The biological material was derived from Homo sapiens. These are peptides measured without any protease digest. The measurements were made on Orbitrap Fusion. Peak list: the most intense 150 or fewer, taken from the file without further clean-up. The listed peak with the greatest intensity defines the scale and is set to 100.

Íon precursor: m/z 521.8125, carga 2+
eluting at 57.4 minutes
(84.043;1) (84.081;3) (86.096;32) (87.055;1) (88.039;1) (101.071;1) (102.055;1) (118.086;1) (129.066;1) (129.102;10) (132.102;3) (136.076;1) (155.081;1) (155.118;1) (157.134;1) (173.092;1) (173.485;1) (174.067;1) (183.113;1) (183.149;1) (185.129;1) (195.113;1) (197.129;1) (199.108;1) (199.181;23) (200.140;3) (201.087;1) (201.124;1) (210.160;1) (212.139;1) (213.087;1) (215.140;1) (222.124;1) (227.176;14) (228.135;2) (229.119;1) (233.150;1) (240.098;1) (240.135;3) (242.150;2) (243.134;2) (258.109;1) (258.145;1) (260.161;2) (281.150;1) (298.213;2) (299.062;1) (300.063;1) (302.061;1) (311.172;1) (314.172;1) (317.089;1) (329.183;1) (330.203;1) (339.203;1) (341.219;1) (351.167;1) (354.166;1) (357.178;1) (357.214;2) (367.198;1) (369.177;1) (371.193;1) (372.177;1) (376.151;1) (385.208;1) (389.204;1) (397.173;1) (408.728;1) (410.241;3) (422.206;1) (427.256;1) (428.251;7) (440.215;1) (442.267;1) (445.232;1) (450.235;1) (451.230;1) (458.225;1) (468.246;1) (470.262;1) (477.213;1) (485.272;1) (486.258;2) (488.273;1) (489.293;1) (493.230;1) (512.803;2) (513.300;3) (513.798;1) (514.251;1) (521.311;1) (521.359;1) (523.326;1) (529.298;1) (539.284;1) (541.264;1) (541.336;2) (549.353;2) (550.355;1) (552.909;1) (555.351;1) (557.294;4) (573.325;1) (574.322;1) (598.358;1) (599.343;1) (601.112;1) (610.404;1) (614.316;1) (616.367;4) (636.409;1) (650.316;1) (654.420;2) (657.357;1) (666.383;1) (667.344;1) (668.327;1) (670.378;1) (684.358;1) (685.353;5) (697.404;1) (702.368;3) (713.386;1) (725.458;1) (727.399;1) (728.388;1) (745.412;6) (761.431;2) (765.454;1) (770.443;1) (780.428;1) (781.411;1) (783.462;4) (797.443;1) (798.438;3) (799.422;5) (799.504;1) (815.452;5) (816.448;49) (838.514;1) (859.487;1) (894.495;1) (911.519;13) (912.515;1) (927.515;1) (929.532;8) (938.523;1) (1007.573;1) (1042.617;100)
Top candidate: LLAEKVEQL (firm)
Formula: C47H83N11O15 | Calculated monoisotopic mass: 1041.6070 Da | Precursor error: +3.3 ppm | Share of listed intensity explained: 81% | Bonds covered: 8 of 8 | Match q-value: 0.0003 | Protein: Dolichyl-diphosphooligosaccharide--protein glycosyltransferase subunit TUSC3 (TUSC3, Q13454) | Protein's organism: Homo sapiens | Precursor neutral mass: 1041.610 Da
Explained peaks:
- y1, 132.102
- y2, 260.161
- y3, 389.204
- y4, 488.273
- y5, 616.367
- y6, 745.412
- y7, 816.448
- y7(2+), 408.728
- y8, 929.532
- b2, 227.176
- b3, 298.213
- b4, 427.256
- b5, 555.351
- b6, 654.420
- b7, 783.462
- b8, 911.519
- y2-18, 242.150
- y2-17, 243.134
- y3-18, 371.193
- y3-17, 372.177
- y4-18, 470.262
- y5-18, 598.358
- y5-17, 599.343
- y6-18, 727.399
- y6-17, 728.388
- y7-18, 798.438
- y7-17, 799.422
- b6-18, 636.409
- b7-18, 765.454
- b8-17, 894.495
- a2, 199.181
- parent-18(2+), 512.803
- parent-17(2+), 513.300
- parent, 1042.617
- LA-28 internal, 157.134
- AE-28 internal, 173.092
- LA internal, 185.129
- AE internal, 201.087
- VE-28 internal, 201.124
- VE internal, 229.119
- EQ-18 internal, 240.098
- EK-18 internal, 240.135
- EQ internal, 258.109
- EK internal, 258.145
- AEK-18 internal, 311.172
- LAE internal, 314.172
- AEK internal, 329.183
- EKV-18 internal, 339.203
- VEQ internal, 357.178
- EKV internal, 357.214
- AEKV internal, 428.251
- LAEK internal, 442.267
- KVEQ internal, 485.272
- EKVE internal, 486.258
- E-18 immonium, 84.043
- K-17 immonium, 84.081
- L/I immonium, 86.096
- Q immonium, 101.071
- E immonium, 102.055
- parent-17(2+) M+1, 513.798
- b8 M+1, 912.515